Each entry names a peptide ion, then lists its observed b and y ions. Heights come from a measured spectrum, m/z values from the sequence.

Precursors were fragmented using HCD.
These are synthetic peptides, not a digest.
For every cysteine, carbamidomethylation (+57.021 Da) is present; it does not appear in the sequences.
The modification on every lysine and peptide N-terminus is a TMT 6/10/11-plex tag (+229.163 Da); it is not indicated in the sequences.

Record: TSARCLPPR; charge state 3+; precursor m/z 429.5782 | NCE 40
[175.119,1.000] "y1"
[185.116,0.040] "y3^2"
[272.172,0.140] "y2"
[323.198,0.200] "b4^2"
[331.218,0.170] "b1"
[369.224,0.490] "y3"
[403.213,0.400] "b5^2"
[418.250,0.110] "b2"
[459.755,0.360] "b6^2"
[478.758,0.060] "y8^2"
[482.309,0.120] "y4"
[489.287,0.120] "b3"
[508.281,0.080] "b7^2"
[556.808,0.070] "b8^2"
[642.339,0.140] "y5"

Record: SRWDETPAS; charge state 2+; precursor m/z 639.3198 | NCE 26
[274.140,0.700] "y3"
[387.708,0.700] "b4^2"
[452.230,0.400] "b5^2"
[502.754,0.500] "b6^2"
[551.280,0.100] "b7^2"
[586.799,1.000] "b8^2"
[774.410,0.200] "b4"
[903.452,0.100] "b5"
[1004.500,0.500] "b6"

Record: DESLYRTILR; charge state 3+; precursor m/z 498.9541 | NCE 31
[175.119,0.970] "y1"
[251.671,0.020] "y4^2"
[288.203,0.120] "y2"
[329.722,0.040] "y5^2"
[345.197,0.320] "b1"
[401.287,0.140] "y3"
[411.253,0.070] "y6^2"
[467.795,0.040] "y7^2"
[474.240,0.380] "b2"
[497.264,0.270] "b6^2"
[502.335,0.460] "y4"
[511.311,0.680] "y8^2"
[547.788,0.240] "b7^2"
[561.272,0.640] "b3"
[575.833,0.640] "y9^2"
[604.330,0.680] "b8^2"
[660.872,1.000] "b9^2"
[674.356,0.620] "b4"
[837.419,0.110] "b5"
[1207.652,0.010] "b8"

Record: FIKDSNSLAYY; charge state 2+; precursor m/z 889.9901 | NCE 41
[182.081,0.080] "y1"
[345.145,0.090] "y2"
[377.239,0.410] "b1"
[490.323,0.210] "b2"
[525.323,0.160] "b5^2"
[582.345,0.920] "b6^2"
[625.861,1.000] "b7^2"
[682.403,0.250] "b8^2"
[717.922,0.090] "b9^2"
[847.581,0.040] "b3"
[962.608,0.110] "b4"
[1163.682,0.110] "b6"
[1250.714,0.070] "b7"
[1363.799,0.020] "b8"
[1434.836,0.010] "b9"

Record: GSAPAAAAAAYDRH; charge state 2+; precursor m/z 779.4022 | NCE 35
[156.077,0.380] "y1"
[287.192,0.250] "b1"
[312.178,0.920] "y2"
[374.224,0.680] "b2"
[427.205,0.040] "y3"
[445.261,1.000] "b3"
[542.314,0.070] "b4"
[557.275,0.020] "y11^2"
[590.268,0.040] "y4"
[613.351,0.290] "b5"
[661.305,0.070] "y5"
[684.388,0.410] "b6"
[701.867,0.900] "b13^2"
[732.342,0.100] "y6"
[755.425,0.380] "b7"
[803.379,0.140] "y7"
[826.462,0.360] "b8"
[874.417,0.150] "y8"
[897.499,0.360] "b9"
[945.454,0.140] "y9"
[968.536,0.340] "b10"
[1016.491,0.110] "y10"
[1113.544,0.890] "y11"
[1131.600,0.110] "b11"
[1184.581,0.200] "y12"
[1246.627,0.630] "b12"
[1271.613,0.150] "y13"

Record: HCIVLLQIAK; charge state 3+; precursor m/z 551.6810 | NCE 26
[224.160,0.020] "y2^2"
[264.134,0.020] "b2^2"
[280.702,0.030] "y3^2"
[320.676,0.200] "b3^2"
[344.731,0.040] "y4^2"
[367.229,0.020] "b1"
[370.210,0.740] "b4^2"
[376.276,0.290] "y1"
[401.273,0.030] "y5^2"
[426.752,0.860] "b5^2"
[447.313,1.000] "y2"
[483.294,0.300] "b6^2"
[527.260,0.040] "b2"
[547.323,0.490] "b7^2"
[560.397,0.620] "y3"
[603.865,0.110] "b8^2"
[639.384,0.010] "b9^2"
[640.344,0.110] "b3"
[688.456,0.420] "y4"
[739.412,0.320] "b4"
[801.540,0.120] "y5"
[852.496,0.380] "b5"
[914.624,0.050] "y6"
[965.580,0.200] "b6"
[1093.639,0.100] "b7"

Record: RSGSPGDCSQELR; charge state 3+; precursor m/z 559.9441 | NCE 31
[175.119,0.450] "y1"
[193.639,0.050] "b1^2"
[237.155,0.020] "b2^2"
[265.666,0.050] "b3^2"
[288.203,0.590] "y2"
[309.182,0.130] "b4^2"
[357.708,0.020] "b5^2"
[386.219,0.060] "b6^2"
[386.271,0.020] "b1"
[396.687,0.020] "y6^2"
[417.246,0.090] "y3"
[443.733,1.000] "b7^2"
[523.748,0.170] "b8^2"
[530.325,0.010] "b3"
[531.238,0.160] "y9^2"
[545.304,0.120] "y4"
[567.264,0.170] "b9^2"

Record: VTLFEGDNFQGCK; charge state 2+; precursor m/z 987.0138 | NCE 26
[329.239,0.955] "b1"
[376.276,0.318] "y1"
[430.286,0.500] "b2"
[536.306,0.136] "y2"
[543.370,0.682] "b3"
[593.328,0.591] "y3"
[690.439,0.545] "b4"
[721.386,0.273] "y4"
[819.481,0.773] "b5"
[822.898,0.045] "y12^2"
[868.455,0.182] "y5"
[876.503,0.136] "b6"
[982.498,1.000] "y6"
[991.530,0.864] "b7"
[1097.525,0.136] "y7"
[1105.573,0.136] "b8"
[1154.546,0.682] "y8"
[1252.641,0.136] "b9"
[1283.589,0.364] "y9"
[1380.700,0.182] "b10"
[1430.657,0.455] "y10"
[1437.721,0.045] "b11"
[1543.741,0.182] "y11"
[1597.752,0.045] "b12"
[1644.789,0.409] "y12"

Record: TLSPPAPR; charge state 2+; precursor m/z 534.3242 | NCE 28
[175.119,0.382] "y1"
[272.172,0.273] "y2"
[331.218,0.618] "b1"
[440.262,0.073] "y4"
[444.302,0.491] "b2"
[531.334,0.964] "b3"
[537.314,0.673] "y5"
[624.346,0.455] "y6"
[737.430,0.455] "y7"
[796.477,1.000] "b6"
[893.529,0.055] "b7"

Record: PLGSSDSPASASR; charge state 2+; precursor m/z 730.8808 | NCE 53
[175.119,1.000] "y1"
[262.151,0.220] "y2"
[327.223,0.080] "b1"
[333.188,0.130] "y3"
[420.220,0.100] "y4"
[440.307,0.300] "b2"
[491.257,0.050] "y5"
[497.328,0.240] "b3"
[584.361,0.150] "b4"
[588.310,0.160] "y6"
[671.393,0.080] "b5"
[675.342,0.350] "y7"
[786.419,0.450] "b6"
[790.369,0.010] "y8"
[873.452,0.130] "b7"
[1021.454,0.010] "y11"